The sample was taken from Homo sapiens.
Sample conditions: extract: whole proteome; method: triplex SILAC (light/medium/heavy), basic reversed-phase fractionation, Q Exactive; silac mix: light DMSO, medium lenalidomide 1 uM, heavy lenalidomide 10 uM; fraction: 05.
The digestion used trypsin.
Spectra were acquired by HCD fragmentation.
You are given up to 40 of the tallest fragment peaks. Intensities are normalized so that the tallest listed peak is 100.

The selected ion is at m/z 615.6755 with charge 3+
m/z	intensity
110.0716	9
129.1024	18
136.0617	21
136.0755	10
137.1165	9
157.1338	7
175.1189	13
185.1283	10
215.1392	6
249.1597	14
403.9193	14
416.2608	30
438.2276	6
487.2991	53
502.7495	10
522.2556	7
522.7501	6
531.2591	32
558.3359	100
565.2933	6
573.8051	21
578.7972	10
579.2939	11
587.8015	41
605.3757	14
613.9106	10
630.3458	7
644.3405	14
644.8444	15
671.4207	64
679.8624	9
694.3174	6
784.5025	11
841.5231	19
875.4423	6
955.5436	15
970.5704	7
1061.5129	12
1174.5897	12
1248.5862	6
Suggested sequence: VKHHTSGQEGLLAAGALR
Conf.: fairly high, 90%
Modified residues: none; Mass error: +1.6 ppm; Matched intensity: 74%; Order not shown by the fragments: V1-Q8, G15-L17
Annotated peaks: immonium H = 110.0716 | LA-CO internal = 157.1338 | y1 = 175.1189 | LA internal = 185.1283 | y4 = 416.2608 | b8²⁺ = 438.2276 | y5 = 487.2991 | b9²⁺ = 502.7495 | b10-H2O²⁺ = 522.2556 | b10-NH3²⁺ = 522.7501 | b10²⁺ = 531.2591 | y6 = 558.3359 | b11-H2O²⁺ = 578.7972 | b11-NH3²⁺ = 579.2939 | b11²⁺ = 587.8015 | b12²⁺ = 644.3405 | b12²⁺ M+1 = 644.8444 | y7 = 671.4207 | b13²⁺ = 679.8624 | y8 = 784.5025 | y9 = 841.5231 | b8 = 875.4423 | y10 = 970.5704 | b10 = 1061.5129 | b11 = 1174.5897